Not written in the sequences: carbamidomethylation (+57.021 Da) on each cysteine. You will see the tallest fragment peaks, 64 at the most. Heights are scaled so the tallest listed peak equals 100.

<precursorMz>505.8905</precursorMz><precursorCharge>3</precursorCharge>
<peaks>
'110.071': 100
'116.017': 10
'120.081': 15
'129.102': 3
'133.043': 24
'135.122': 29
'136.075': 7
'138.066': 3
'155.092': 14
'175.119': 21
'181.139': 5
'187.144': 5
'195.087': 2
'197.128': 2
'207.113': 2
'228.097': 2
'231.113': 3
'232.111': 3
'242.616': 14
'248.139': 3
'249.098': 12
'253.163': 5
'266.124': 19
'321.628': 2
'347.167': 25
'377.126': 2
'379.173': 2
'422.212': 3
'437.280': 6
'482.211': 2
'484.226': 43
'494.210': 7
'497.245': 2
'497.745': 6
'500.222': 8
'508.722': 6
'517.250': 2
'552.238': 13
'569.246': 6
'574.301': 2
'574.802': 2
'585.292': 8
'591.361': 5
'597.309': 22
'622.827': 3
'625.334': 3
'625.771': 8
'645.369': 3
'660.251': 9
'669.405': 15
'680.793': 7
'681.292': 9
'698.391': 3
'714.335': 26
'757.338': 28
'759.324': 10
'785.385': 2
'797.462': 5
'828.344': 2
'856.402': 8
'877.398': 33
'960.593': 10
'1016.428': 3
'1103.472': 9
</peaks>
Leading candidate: HQFSCVCLHGDR
P(correct): 99%
Chemical formula: C62H94N22O19S2; Monoisotopic mass: 1514.6507 Da; Backbone bonds with an ion: 9 of 11
Peak labels:
175.12,y1
347.17,y3
484.23,y4
242.62,y4²⁺
597.31,y5
757.34,y6
379.17,y6²⁺
856.40,y7
1016.43,y8
508.72,y8²⁺
1103.47,y9
552.24,y9²⁺
625.77,y10²⁺
266.12,b2
500.22,b4
660.25,b5
759.32,b6
680.79,y11-H2O²⁺
681.29,y11-NH3²⁺
249.10,b2-NH3
482.21,b4-H2O
321.63,b5-H2O²⁺
195.09,HG internal
110.07,imm(H)
120.08,imm(F)
133.04,imm(C(cam))

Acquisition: This sample is of Homo sapiens origin. Sample details: strain: HCA2-hTert; material: primary fibroblasts; genotype: ATG7 knockout; treatment: heavy SILAC labeling (13C6 Arg, 13C6 Lys); time: 2 days of labeling; medium: SILAC MEM with 15% dialyzed FBS; setting: confluent quiescent culture. Fragmentation was carried out by HCD.